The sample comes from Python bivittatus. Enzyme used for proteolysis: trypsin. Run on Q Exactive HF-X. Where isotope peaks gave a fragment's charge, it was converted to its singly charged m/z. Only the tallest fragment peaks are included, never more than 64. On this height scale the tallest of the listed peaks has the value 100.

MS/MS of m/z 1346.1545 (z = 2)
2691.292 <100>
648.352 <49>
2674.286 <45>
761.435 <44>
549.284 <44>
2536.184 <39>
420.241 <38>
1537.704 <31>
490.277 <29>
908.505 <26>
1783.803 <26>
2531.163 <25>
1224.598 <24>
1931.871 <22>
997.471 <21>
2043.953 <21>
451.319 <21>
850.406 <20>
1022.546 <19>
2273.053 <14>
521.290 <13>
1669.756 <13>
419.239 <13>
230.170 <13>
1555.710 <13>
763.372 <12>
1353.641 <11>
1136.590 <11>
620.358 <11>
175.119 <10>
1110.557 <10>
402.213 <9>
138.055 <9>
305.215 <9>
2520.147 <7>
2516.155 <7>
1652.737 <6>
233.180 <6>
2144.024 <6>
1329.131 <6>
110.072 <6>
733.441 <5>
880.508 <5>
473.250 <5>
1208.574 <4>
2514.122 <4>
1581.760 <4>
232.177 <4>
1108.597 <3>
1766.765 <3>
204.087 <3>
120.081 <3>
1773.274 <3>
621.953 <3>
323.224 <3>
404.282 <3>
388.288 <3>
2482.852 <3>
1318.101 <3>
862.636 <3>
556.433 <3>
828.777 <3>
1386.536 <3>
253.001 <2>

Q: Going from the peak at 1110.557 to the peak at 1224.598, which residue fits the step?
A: Gap 114.041: asparagine (N), residue mass 114.043.

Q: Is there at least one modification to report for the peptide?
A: Yes, record a TMTpro tag on the N-terminus and oxidation on W8.

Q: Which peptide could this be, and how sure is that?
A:
1) [TMTpro]-DEVLFNNW[Oxidation]ENLFSGSEAPFR - 90%

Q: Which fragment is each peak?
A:
175.119 y1
419.239 y3
490.277 y4
763.372 y7
850.406 y8
997.471 y9
1110.557 y10
1224.598 y11
1353.641 y12
1555.710 y13
1669.756 y14
1783.803 y15
2043.953 y17
420.241 b1
549.284 b2
648.352 b3
761.435 b4
908.505 b5
1022.546 b6
1136.590 b7
1581.760 b10
2273.053 b17
402.213 y3-NH3
473.250 y4-NH3
1537.704 y13-H2O
1652.737 y14-NH3
1766.765 y15-NH3
521.290 a2
620.358 a3
733.441 a4
880.508 a5
1108.597 a7
2691.292 p
120.081 imm. F
305.215 cleaved tag

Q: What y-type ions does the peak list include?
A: y1, y3, y4, y7, y8, y9, y10, y11, y12, y13, y14, y15 and y17.